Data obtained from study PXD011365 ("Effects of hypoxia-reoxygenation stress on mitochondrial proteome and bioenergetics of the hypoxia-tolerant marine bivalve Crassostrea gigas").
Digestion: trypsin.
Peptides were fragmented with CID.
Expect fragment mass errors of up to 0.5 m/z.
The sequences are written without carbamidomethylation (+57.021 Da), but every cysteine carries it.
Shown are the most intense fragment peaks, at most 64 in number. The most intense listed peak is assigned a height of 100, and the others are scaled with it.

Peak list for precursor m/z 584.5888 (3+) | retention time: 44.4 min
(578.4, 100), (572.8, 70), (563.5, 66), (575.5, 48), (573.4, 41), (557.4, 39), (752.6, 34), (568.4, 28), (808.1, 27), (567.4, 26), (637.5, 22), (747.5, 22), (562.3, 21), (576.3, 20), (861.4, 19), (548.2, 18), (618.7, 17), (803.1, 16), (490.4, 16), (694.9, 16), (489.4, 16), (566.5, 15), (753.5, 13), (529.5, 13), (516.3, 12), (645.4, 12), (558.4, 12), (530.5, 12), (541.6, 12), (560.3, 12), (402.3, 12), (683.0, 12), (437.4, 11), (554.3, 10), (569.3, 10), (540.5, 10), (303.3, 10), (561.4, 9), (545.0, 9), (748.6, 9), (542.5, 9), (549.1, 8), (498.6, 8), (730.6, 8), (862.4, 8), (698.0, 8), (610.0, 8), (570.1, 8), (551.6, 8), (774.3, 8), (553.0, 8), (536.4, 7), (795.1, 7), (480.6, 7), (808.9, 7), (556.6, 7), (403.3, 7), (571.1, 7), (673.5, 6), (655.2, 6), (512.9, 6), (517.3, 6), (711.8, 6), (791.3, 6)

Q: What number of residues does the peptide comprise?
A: 15 residues in total.

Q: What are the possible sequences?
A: M[Oxidation]TDDGHFASEEIQQK
Match probability: 0.99

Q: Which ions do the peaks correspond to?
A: y4 = 516.3; y5 = 645.4; y6 = 774.3; y7 = 861.4; y9²⁺ = 540.5; y11²⁺ = 637.5; y12²⁺ = 694.9; y13²⁺ = 752.6; b10²⁺ = 554.3; b11²⁺ = 618.7; b6-H2O = 655.2; y14²⁺ or b14²⁺ = 803.1; y4 13C = 517.3; y7 13C = 862.4

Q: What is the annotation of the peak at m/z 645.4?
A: Ion: y5. m/z: 645.4. Corresponds to the last 5 residues (EIQQK), charge 1+.